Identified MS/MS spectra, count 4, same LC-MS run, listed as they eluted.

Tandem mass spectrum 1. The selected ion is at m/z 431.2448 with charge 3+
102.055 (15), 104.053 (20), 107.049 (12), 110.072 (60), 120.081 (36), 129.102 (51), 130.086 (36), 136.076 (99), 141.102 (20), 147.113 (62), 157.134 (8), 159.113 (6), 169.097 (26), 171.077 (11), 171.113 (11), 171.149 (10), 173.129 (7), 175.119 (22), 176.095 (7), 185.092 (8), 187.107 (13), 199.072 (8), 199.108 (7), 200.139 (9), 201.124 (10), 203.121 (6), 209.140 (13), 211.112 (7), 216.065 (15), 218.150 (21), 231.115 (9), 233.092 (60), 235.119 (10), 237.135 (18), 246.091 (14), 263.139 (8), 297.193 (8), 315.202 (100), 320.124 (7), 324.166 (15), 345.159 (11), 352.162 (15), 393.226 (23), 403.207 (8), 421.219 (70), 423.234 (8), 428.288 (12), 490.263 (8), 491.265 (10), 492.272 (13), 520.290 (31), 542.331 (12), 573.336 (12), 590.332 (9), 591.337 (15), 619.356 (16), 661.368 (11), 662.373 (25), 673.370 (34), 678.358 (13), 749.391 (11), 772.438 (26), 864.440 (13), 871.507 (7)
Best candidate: PSVHVVMNLPAK - 0.99
Peak identities: 104.053 imm. M | 110.072 imm. H | 129.102 y1-H2O | 130.086 y1-NH3 | 141.102 internal-PA-CO | 147.113 y1 | 159.113 internal-SV-CO | 169.097 internal-PA | 185.092 b2 | 187.107 internal-SV | 200.139 y2-H2O | 201.124 y2-NH3 | 203.121 internal-VM-CO | 209.140 internal-VH-CO | 211.112 b4 2+ | 218.150 y2 | 231.115 internal-VM | 237.135 internal-VH | 246.091 internal-MN | 297.193 y3-H2O | 315.202 y3 | 324.166 internal-SVH | 345.159 internal-VMN | 393.226 a4 | 403.207 b4-H2O | 421.219 b4 | 423.234 internal-SVHV | 428.288 y4 | 520.290 b5 | 542.331 y5 | 619.356 b6 | 673.370 y6 | 772.438 y7 | 864.440 b8 | 871.507 y8

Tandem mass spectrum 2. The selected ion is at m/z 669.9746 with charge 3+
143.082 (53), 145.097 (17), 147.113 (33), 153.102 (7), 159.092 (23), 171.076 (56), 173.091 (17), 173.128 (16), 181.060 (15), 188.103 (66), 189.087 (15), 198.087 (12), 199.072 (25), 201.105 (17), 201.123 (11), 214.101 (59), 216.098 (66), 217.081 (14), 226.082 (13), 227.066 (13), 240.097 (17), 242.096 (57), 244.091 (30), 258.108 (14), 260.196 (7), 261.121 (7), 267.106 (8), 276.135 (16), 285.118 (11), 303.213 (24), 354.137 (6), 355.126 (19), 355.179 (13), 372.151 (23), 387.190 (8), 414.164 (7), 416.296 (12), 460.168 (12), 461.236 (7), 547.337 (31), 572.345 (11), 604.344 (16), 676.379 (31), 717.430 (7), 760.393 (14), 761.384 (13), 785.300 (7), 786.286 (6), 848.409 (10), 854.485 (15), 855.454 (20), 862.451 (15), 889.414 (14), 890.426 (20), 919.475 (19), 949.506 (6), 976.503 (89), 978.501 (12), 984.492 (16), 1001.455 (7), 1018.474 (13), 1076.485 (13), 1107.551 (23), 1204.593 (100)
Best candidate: NTSEQDQPMGGWEMIRK as its M+1 isotope - 0.90
Peak identities: 147.113 y1 | 159.092 imm. W | 171.076 internal-TS-H2O | 188.103 a2 | 189.087 internal-TS | 198.087 b2-H2O | 199.072 b2-NH3 | 216.098 b2 | 217.081 internal-SE | 240.097 internal-EQ-H2O | 244.091 internal-QD | 258.108 internal-EQ | 285.118 b3-H2O | 303.213 y2 | 372.151 internal-QDQ | 414.164 b4-H2O | 416.296 y3 | 460.168 internal-SEQD | 547.337 y4 | 676.379 y5 | 785.300 b7-H2O | 786.286 b7-NH3 | 862.451 y6 | 919.475 y7 | 976.503 y8 | 1107.551 y9 | 1204.593 y10

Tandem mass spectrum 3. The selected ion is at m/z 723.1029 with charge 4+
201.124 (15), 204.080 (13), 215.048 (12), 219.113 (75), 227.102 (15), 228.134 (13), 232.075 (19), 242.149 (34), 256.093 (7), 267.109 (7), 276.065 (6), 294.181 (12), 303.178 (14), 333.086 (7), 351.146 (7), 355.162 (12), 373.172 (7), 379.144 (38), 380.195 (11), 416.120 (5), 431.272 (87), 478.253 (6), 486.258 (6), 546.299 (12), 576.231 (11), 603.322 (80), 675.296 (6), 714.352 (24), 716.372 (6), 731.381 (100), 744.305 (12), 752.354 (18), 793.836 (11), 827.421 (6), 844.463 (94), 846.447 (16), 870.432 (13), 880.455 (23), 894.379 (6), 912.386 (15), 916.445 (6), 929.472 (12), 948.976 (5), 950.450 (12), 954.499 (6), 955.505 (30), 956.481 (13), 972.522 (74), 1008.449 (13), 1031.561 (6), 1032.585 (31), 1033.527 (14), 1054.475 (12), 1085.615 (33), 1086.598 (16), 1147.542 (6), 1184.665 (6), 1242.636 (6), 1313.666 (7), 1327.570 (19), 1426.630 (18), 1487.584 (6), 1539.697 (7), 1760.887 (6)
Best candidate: FAC[Carbamidomethyl]N[Deamidated]GTVIEHPEYGEVIQLQGDQRK - 0.95
Peak identities: 201.124 internal-TV | 204.080 internal-AC[Carbamidomethyl]-CO | 219.113 b2 | 227.102 internal-PE | 232.075 internal-AC[Carbamidomethyl] | 242.149 internal-IQ | 267.109 internal-EH | 276.065 internal-C[Carbamidomethyl]N[Deamidated] | 333.086 internal-C[Carbamidomethyl]N[Deamidated]G | 351.146 a3 | 373.172 internal-N[Deamidated]GTV | 379.144 b3 | 380.195 internal-IEH | 431.272 y3 | 478.253 y8-NH3 2+ | 546.299 y4 | 576.231 internal-PEYGE | 603.322 y5 | 675.296 internal-PEYGEV | 714.352 y6-NH3 | 731.381 y6 | 844.463 y7 | 880.455 y15 2+ | 894.379 b16-NH3 2+ | 948.976 y16 2+ | 955.505 y8-NH3 | 972.522 y8 | 1085.615 y9 | 1184.665 y10

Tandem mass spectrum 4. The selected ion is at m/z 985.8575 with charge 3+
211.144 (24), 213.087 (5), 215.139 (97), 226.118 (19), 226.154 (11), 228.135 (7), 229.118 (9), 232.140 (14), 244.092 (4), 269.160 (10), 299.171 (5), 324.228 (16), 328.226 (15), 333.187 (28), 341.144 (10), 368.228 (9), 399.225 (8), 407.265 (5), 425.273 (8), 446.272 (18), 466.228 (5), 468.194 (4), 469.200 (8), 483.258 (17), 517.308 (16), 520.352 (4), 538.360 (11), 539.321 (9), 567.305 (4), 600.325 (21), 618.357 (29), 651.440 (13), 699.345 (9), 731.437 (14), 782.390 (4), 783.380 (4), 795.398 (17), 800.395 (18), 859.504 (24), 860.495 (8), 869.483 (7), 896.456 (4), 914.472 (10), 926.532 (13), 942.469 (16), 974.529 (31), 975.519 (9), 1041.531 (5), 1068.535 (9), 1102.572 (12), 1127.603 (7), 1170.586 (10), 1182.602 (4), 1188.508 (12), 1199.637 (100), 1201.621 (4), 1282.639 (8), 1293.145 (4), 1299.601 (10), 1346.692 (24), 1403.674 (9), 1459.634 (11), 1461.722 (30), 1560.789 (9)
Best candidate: TIIPLISQC[Carbamidomethyl]TPK[Carbamyl]VDFPQDQLTALTGR - 0.99
Peak identities: 211.144 internal-IP | 215.139 b2 | 226.118 internal-PQ | 232.140 y2 | 244.092 internal-QD | 269.160 internal-PK[Carbamyl] | 324.228 internal-IIP | 328.226 b3 | 333.187 y3 | 341.144 internal-PQD | 368.228 internal-PK[Carbamyl]V | 407.265 b4-H2O | 425.273 b4 | 446.272 y4 | 469.200 internal-PQDQ | 483.258 internal-PK[Carbamyl]VD | 517.308 y5 | 520.352 b5-H2O | 538.360 b5 | 539.321 internal-PLISQ | 600.325 y11 2+ | 618.357 y6 | 651.440 b6 | 699.345 internal-PLISQC[Carbamidomethyl] | 731.437 y7 | 859.504 y8 | 974.529 y9 | 1102.572 y10 | 1127.603 b10 | 1182.602 y11-NH3 | 1199.637 y11 | 1346.692 y12 | 1461.722 y13 | 1560.789 y14
Apparently also in the isolation window: GLLDLC[Carbamidomethyl]EEVFGTADLYR/2 at m/z 985.99, with 399.225 b4 | 795.398 y7 | 942.469 y8 | 1041.531 y9

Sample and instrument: The specimen is from Homo sapiens. Sample details: material: cell line; strain: JHOS2. Enzymatic digestion was performed using trypsin. Dissociation method: HCD.